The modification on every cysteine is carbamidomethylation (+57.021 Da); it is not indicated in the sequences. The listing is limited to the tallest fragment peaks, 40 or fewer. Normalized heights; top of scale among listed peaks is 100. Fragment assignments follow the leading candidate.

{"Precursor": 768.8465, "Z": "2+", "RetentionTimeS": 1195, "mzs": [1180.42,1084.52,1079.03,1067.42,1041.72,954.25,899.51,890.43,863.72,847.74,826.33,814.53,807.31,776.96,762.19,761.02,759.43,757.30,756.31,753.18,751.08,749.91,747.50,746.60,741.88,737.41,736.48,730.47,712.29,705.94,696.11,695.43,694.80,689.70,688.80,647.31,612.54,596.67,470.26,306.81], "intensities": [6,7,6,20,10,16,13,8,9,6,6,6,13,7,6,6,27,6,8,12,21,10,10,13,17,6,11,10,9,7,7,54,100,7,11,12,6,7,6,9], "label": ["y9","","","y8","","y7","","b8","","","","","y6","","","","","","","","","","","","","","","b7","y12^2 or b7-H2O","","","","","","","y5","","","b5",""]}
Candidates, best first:
- IGGEIIM[Oxidation]CPQCDK, probability 99%
Mods: oxidation on M7
Formula: C62H105N17O22S3
Calculated mass: 1535.6782 Da
Mass error: +0.1 ppm
Bonds covered: 5 of 12
Taxon: Equus caballus
Observed mass: 1535.678 Da
Residues whose order the peaks leave open: I1-E4, P9-K13

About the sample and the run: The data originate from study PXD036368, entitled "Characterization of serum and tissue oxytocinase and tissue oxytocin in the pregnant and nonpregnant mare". Species: Equus caballus. The proteins underwent trypsin digestion. Spectra were acquired on Orbitrap Fusion. The fragment scans are low resolution (about ±0.5 m/z).